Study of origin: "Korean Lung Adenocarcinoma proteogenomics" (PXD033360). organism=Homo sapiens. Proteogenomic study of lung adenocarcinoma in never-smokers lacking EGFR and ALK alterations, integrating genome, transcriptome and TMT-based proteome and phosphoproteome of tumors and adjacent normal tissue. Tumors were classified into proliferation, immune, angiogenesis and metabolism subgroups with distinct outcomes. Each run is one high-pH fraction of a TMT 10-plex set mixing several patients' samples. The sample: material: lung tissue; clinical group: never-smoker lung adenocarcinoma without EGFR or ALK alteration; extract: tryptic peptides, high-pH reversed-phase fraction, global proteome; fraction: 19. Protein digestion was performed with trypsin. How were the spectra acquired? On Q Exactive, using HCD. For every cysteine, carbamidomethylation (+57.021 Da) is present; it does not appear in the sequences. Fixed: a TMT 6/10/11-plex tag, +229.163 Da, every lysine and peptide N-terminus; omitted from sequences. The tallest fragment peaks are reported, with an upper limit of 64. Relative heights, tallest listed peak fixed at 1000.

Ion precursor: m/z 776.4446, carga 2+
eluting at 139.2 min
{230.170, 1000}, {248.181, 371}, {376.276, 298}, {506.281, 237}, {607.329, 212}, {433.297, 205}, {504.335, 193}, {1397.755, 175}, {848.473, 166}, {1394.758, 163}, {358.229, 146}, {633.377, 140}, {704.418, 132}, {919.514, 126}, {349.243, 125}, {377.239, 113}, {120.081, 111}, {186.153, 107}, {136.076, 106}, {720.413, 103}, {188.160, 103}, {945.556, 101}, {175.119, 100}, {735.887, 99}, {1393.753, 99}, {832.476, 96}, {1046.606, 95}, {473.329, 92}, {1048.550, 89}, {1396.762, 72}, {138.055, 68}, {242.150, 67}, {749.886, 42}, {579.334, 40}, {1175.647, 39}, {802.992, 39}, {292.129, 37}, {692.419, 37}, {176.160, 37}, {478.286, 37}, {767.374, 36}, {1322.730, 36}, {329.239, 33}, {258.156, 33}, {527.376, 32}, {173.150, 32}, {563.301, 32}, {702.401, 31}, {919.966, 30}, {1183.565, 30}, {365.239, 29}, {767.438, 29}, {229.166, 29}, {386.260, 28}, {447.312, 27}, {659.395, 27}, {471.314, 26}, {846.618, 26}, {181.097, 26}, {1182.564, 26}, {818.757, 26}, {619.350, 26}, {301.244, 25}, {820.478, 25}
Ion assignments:
376.276 y1 +K
433.297 y2 +G
504.335 y3 +A
633.377 y4 +Q[+0.9840]
704.418 y5 +A
832.476 y6 +Q
945.556 y7 +L
1046.606 y8 +T
1175.647 y9 +E
377.239 b1 +F
506.281 b2 +E
607.329 b3 +T
720.413 b4 +L
848.473 b5 +Q
919.514 b6 +A
1048.550 b7 +Q[+0.9840]
702.401 b4-H2O
349.243 a1
478.286 a2
579.334 a3
692.419 a4
820.478 a5
767.438 p-H2O^2
242.150 int. LQ
120.081 imm. F
230.170 cleaved tag
Sequences that fit:
  FETLQAQ[+0.9840]AGK (confident)
Formula: C64[13C]8H116N14[15N]2O21
Monoisotopic mass: 1550.8710 Da
Mass error: +2.3 ppm
Intensity explained: 61%
Bonds covered: 9 of 9
Protein's organism: Homo sapiens
Order taken from the database: none